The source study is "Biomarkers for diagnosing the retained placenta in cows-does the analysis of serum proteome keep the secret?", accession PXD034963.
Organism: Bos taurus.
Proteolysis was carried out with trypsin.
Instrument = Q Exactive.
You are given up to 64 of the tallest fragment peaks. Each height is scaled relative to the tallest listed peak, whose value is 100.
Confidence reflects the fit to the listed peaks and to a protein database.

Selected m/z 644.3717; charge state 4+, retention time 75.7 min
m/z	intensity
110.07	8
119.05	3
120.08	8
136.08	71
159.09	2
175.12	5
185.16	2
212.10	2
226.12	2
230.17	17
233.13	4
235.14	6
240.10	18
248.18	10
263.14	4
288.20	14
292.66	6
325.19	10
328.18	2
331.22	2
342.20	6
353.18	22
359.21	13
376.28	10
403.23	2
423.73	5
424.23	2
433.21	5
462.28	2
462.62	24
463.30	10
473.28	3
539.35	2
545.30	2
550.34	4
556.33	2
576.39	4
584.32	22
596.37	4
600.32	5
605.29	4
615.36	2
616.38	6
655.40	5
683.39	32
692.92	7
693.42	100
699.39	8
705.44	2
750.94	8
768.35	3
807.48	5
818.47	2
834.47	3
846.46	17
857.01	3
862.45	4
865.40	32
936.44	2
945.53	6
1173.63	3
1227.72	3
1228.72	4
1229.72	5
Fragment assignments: no ion series assigned
Shortlist: no confident match
Precursor neutral mass: 2573.458 Da